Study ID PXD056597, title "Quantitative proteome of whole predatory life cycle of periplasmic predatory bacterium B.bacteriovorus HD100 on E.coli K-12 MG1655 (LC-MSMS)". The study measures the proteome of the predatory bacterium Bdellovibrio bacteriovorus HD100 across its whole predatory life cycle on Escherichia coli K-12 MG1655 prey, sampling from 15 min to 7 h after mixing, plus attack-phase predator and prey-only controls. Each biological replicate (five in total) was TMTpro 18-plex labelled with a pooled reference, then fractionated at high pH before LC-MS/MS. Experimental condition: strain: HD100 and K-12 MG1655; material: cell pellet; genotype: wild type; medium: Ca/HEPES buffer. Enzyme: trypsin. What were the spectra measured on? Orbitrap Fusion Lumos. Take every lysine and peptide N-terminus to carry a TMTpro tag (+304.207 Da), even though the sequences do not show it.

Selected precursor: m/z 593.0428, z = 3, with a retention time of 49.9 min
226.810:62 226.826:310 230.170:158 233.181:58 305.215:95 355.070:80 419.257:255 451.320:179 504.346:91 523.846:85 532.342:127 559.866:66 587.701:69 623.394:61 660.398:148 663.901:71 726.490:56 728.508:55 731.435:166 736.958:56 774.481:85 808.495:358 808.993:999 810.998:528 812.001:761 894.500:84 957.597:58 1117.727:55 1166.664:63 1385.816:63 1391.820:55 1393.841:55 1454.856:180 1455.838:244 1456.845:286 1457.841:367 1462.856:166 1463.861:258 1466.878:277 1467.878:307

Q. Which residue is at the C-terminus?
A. K (lysine).

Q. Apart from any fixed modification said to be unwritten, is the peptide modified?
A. No, nothing to report.

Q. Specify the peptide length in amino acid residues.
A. The peptide has 7 residues.

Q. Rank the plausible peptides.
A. NIQAYKK, 99%

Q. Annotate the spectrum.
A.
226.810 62 none
226.826 310 none
230.170 158 none
233.181 58 none
305.215 95 whole tag
355.070 80 none
419.257 255 b1+
451.320 179 y1+
504.346 91 a2+
523.846 85 y3++
532.342 127 b2+
559.866 66 none
587.701 69 none
623.394 61 y5++
660.398 148 b3+
663.901 71 b6++
726.490 56 none
728.508 55 none
731.435 166 b4+
736.958 56 none
774.481 85 none
808.495 358 none
808.993 999 none
810.998 528 none
812.001 761 none
894.500 84 b5+
957.597 58 none
1117.727 55 y4+
1166.664 63 none
1385.816 63 none
1391.820 55 none
1393.841 55 none
1454.856 180 none
1455.838 244 none
1456.845 286 none
1457.841 367 none
1462.856 166 none
1463.861 258 none
1466.878 277 none
1467.878 307 none